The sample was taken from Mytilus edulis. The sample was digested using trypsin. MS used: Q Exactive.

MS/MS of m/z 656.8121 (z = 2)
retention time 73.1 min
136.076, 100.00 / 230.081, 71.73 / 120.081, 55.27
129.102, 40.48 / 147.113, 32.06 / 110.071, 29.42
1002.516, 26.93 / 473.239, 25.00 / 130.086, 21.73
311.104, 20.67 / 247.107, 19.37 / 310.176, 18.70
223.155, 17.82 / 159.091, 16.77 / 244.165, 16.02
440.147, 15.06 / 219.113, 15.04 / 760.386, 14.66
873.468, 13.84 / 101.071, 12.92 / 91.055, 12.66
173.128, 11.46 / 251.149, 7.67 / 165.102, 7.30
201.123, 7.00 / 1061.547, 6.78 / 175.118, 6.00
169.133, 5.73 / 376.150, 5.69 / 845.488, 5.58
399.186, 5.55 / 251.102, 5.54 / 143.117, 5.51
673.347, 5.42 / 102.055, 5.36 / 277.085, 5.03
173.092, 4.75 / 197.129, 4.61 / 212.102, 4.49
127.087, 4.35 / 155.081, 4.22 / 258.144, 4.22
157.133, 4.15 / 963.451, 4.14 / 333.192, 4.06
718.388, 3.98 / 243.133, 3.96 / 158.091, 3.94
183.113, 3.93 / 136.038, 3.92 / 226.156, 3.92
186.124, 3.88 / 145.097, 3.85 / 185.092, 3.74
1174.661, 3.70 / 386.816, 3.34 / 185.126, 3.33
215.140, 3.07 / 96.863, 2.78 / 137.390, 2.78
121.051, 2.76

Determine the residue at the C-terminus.
Lysine, symbol K.

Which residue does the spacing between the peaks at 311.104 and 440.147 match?
Gap: 129.043 | Match: glutamate (E) | Residue mass: 129.043

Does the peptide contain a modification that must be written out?
Yes. Modification(s): oxidation on M2.

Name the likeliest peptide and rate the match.
YM[Oxidation]ELSSIYYK
Reliability: 0.99
Alternatives: nothing close

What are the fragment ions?
* 102.055 = immonium E
* 129.102 = y1-H2O
* 130.086 = y1-NH3
* 136.076 = immonium Y
* 147.113 = y1
* 247.107 = b2-CH4SO
* 310.176 = y2
* 311.104 = b2
* 376.150 = b3-CH4SO
* 440.147 = b3
* 473.239 = y3
* 760.386 = y6
* 873.468 = y7
* 1002.516 = y8

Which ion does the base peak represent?
For m/z 136.076, the assignment is immonium Y: the immonium ion of tyrosine.

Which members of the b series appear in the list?
b2 and b3.

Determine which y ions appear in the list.
y1, y2, y3, y6, y7 and y8.